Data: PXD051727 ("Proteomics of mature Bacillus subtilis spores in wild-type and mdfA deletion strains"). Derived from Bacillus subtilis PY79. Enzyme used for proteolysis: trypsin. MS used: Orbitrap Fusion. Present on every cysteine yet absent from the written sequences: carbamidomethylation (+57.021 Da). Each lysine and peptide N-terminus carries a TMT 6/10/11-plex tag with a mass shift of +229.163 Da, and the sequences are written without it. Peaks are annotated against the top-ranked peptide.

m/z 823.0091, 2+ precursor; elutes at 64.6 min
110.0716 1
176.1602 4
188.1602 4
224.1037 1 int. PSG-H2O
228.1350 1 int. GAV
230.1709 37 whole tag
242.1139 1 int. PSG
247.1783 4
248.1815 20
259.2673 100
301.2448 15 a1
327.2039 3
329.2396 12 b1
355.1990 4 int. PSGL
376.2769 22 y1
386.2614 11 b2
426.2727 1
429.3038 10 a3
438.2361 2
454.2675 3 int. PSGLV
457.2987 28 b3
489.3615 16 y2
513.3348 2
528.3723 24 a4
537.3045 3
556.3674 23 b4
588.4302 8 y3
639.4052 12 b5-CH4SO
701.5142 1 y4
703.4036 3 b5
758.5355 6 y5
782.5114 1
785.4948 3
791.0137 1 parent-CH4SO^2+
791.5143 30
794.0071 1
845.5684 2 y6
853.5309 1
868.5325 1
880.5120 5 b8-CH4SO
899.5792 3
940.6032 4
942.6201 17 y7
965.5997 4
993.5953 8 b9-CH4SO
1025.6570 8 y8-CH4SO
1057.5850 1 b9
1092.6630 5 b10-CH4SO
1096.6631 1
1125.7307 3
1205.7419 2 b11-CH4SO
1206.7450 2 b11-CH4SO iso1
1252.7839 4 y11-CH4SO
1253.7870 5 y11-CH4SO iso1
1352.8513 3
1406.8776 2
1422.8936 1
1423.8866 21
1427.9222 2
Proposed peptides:
- VGAVM(+15.99)PSGLVIK: 0.99
PTMs: oxidation on M5; Calculated mass: 1644.0050 Da; Mass error: -0.8 ppm; Intensity explained: 57%; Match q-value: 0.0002; Protein's organism: Bacillus subtilis; Neutral mass: 1644.004 Da